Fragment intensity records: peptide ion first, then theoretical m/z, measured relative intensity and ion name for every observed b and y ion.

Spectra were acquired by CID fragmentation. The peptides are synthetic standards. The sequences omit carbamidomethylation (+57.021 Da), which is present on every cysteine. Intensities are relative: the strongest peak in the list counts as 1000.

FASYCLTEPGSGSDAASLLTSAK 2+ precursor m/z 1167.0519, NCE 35
519.314=20 y(5)
632.398=10 y(6)
719.430=50 y(7)
742.323=10 b(6)
790.467=20 y(8)
843.371=10 b(7)
861.504=20 y(9)
932.951=20 y(19) 2+
972.413=150 b(8)
976.531=20 y(10)
1063.563=20 y(11)
1120.584=70 y(12)
1126.487=40 b(10)
1207.616=20 y(13)
1213.519=20 b(11)
1264.638=20 y(14)
1361.691=1000 y(15)
1472.600=30 b(14)
1490.733=80 y(16)
1591.781=70 y(17)
1614.674=10 b(16)
1704.865=30 y(18)
1864.896=10 y(19)

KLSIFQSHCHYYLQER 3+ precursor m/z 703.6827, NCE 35
242.186=20 b(2)
432.220=20 y(3)
442.302=20 b(4)
471.264=10 b(8) 2+
504.749=30 y(7) 2+
545.304=50 y(4)
551.279=20 b(9) 2+
584.764=50 y(8) 2+
589.371=30 b(5)
619.809=50 b(10) 2+
653.293=20 y(9) 2+
696.809=50 y(10) 2+
708.367=70 y(5)
760.839=30 y(11) 2+
782.872=40 b(12) 2+
834.373=280 y(12) 2+
839.414=30 b(13) 2+
871.431=110 y(6)
890.915=130 y(13) 2+
903.443=20 b(14) 2+
934.431=1000 y(14) 2+
941.520=30 b(8)
967.965=60 b(15) 2+
990.973=590 y(15) 2+
1008.490=50 y(7)
1101.551=20 b(9)
1168.520=30 y(8)

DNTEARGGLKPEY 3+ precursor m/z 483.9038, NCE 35
182.081=74 y(1)
230.077=259 b(2)
331.125=74 b(3)
408.177=74 y(3)
457.720=74 b(9) 2+
460.167=111 b(4)
495.772=852 y(9) 2+
536.271=37 y(4)
560.293=593 y(10) 2+
610.817=1000 y(11) 2+
634.815=148 b(12) 2+
763.398=74 y(7)

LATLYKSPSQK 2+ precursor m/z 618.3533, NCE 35
185.128=30 b(2)
275.171=20 y(2)
286.176=170 b(3)
362.203=30 y(3)
399.260=60 b(4)
419.227=70 y(7) 2+
459.256=220 y(4)
475.769=140 y(8) 2+
526.293=1000 y(9) 2+
545.301=50 b(10) 2+
546.288=510 y(5)
562.324=350 b(5)
674.383=450 y(6)
690.419=50 b(6)
777.451=150 b(7)
837.446=760 y(7)
874.503=20 b(8)
950.531=170 y(8)
961.535=40 b(9)
1051.578=140 y(9)
1089.594=100 b(10)

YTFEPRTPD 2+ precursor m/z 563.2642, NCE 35
231.098=50 y(2)
265.118=200 b(2)
293.153=10 y(5) 2+
332.145=10 y(3)
412.187=30 b(3)
431.209=180 y(7) 2+
481.733=50 y(8) 2+
488.246=30 y(4)
496.745=20 b(8) 2+
541.229=510 b(4)
585.299=1000 y(5)
714.342=230 y(6)
794.383=10 b(6)
861.410=590 y(7)
895.431=60 b(7)
962.458=40 y(8)

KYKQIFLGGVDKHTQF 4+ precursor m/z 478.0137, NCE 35
166.086=230 y(1)
259.129=20 y(6) 3+
266.629=20 y(4) 2+
292.166=80 b(2)
294.145=40 y(2)
307.857=20 b(7) 3+
311.159=20 y(8) 3+
330.166=10 y(9) 3+
331.205=600 b(5) 2+
367.861=50 y(10) 3+
378.894=40 b(10) 3+
388.190=100 y(6) 2+
395.193=90 y(3)
404.739=270 b(6) 2+
417.236=150 b(11) 3+
420.261=100 b(3)
454.579=40 y(12) 3+
459.934=110 b(12) 3+
461.281=140 b(7) 2+
466.235=80 y(8) 2+
489.792=20 b(8) 2+
494.746=540 y(9) 2+
497.265=30 y(13) 3+
505.621=50 b(13) 3+
518.303=150 b(9) 2+
532.251=60 y(4)
539.963=270 y(14) 3+
548.319=40 b(4)
551.288=630 y(10) 2+
567.837=160 b(10) 2+
581.990=240 b(15) 3+
594.318=650 y(15) 3+
625.351=1000 b(11) 2+
660.346=60 y(5)
661.403=110 b(5)
681.364=140 y(12) 2+
689.398=50 b(12) 2+
745.394=80 y(13) 2+
757.928=40 b(13) 2+
775.373=80 y(6)
808.472=120 b(6)
809.441=60 y(14) 2+
988.485=20 y(9)

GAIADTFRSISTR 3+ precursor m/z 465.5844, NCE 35
242.150=100 b(3)
313.187=60 b(4)
360.212=20 y(6) 2+
363.199=130 y(3)
416.719=160 b(8) 2+
428.214=100 b(5)
433.746=40 y(7) 2+
484.270=70 y(8) 2+
516.777=70 b(10) 2+
541.783=230 y(9) 2+
563.315=50 y(5)
577.302=1000 y(10) 2+
633.844=610 y(11) 2+